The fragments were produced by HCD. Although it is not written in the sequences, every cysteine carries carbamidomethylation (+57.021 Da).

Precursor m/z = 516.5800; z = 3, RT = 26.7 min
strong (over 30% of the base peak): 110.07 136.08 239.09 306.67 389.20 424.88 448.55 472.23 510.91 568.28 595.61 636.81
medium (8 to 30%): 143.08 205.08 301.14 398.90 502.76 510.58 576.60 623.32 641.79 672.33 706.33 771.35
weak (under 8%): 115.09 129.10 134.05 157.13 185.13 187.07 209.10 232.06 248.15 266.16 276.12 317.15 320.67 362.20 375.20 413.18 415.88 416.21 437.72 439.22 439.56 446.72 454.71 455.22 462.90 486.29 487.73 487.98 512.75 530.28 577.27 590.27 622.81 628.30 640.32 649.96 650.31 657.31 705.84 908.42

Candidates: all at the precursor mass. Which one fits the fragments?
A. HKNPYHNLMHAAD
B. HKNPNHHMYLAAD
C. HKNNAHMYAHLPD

A. Compare the matched b and y ions: 18 for A, 9 for B and 4 for C.

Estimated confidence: 0.99
Fragment assignments: 110.07: imm H; 115.09: int. AA-CO; 134.05: y1; 136.08: imm Y; 143.08: int. AA; 187.07: y2-H2O; 205.08: y2; 209.10: int. HA; 248.15: b2-H2O; 266.16: b2; 276.12: y3; 320.67: b5^2+; 362.20: b3-H2O; 389.20: b6^2+; 413.18: y4; 454.71: y8^2+; 502.76: b8^2+; 510.58: p-H2O^3+; 510.91: p-NH3^3+; 568.28: b9^2+; 628.30: b10-NH3^2+; 636.81: b10^2+; 640.32: b5; 641.79: y11^2+; 657.31: y6; 672.33: b11^2+; 705.84: y12^2+; 771.35: y7; 908.42: y8